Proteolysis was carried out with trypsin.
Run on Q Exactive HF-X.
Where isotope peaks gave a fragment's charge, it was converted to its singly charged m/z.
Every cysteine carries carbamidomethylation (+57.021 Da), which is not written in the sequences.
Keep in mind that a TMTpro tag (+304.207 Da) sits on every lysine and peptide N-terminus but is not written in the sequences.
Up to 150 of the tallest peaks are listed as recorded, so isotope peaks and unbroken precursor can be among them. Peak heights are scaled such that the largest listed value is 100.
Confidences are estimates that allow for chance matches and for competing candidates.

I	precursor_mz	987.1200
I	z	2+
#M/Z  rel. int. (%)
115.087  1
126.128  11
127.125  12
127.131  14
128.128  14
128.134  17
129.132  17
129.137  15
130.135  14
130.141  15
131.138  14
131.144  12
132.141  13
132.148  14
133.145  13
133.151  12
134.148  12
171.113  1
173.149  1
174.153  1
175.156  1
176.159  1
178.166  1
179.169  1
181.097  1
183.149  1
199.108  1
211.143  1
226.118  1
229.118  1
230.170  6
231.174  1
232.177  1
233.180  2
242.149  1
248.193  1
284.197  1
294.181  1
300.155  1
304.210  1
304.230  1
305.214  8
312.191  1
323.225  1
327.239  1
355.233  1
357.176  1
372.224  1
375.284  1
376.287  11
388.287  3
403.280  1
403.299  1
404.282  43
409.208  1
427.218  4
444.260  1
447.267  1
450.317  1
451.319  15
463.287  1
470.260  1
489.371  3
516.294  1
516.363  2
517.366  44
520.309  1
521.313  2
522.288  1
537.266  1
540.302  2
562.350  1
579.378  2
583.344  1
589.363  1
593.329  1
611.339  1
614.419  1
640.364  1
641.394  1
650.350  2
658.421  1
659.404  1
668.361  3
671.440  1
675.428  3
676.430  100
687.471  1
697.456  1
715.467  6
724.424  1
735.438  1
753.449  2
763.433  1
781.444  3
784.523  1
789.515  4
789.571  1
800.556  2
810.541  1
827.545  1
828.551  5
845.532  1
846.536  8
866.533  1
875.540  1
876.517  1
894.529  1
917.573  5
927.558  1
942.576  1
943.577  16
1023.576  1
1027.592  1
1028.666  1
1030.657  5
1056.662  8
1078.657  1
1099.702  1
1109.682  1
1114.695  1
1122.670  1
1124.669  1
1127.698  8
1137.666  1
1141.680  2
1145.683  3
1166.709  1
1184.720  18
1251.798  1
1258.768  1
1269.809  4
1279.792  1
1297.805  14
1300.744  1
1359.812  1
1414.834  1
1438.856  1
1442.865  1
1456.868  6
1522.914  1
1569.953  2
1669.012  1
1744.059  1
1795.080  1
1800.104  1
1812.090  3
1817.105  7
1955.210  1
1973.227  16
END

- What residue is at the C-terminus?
  Lysine, symbol K.

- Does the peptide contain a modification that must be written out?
  No reportable modification.

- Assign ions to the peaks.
  reporter ion	126.128
reporter ion	127.125
reporter ion	127.131
reporter ion	128.128
reporter ion	128.134
reporter ion	129.132
reporter ion	129.137
reporter ion	130.135
reporter ion	130.141
reporter ion	131.138
reporter ion	131.144
reporter ion	132.141
reporter ion	132.148
reporter ion	133.145
reporter ion	133.151
reporter ion	134.148
internal GI	171.113
internal PT-H2O	181.097
internal LP-CO	183.149
internal PT	199.108
internal LP	211.143
internal PQ	226.118
internal ID	229.118
internal LAG	242.149
internal LPT-H2O	294.181
internal DLA	300.155
cleaved tag	305.214
internal LPT	312.191
internal LAGI	355.233
internal DLAG	357.176
a1+	376.287
b1+	404.282
internal PTID	427.218
y1+	451.319
a2+	489.371
b2+	517.366
internal PTIDL	540.302
y2-NH3+	562.350
y2+	579.378
internal PTIDLA	611.339
b3+	614.419
y3-H2O+	658.421
y3-NH3+	659.404
y3+	676.430
a4+	687.471
b4-H2O+	697.456
b4+	715.467
y4+	789.515
a5+	800.556
b5-H2O+	810.541
b5+	828.551
y5+	846.536
y6+	917.573
b6+	943.577
a7+	1028.666
y7+	1030.657
b7+	1056.662
a8+	1099.702
b8-H2O+	1109.682
b8+	1127.698
y8+	1145.683
b9-H2O+	1166.709
b9+	1184.720
y9+	1258.768
a10+	1269.809
b10-H2O+	1279.792
b10+	1297.805
y10+	1359.812
y11-H2O+	1438.856
y11+	1456.868
b12+	1522.914
y12+	1569.953
precursor+	1973.227

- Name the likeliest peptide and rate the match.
  VLPTIDLAGIPQK
ID confidence: 99%
Close rivals: n/a

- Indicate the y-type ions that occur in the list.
  y1, y2, y3, y4, y5, y6, y7, y8, y9, y10, y11 and y12.

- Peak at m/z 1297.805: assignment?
  Assignment for m/z 1297.805: b10+, i.e. the first 10 residues (VLPTIDLAGI), charge 1+.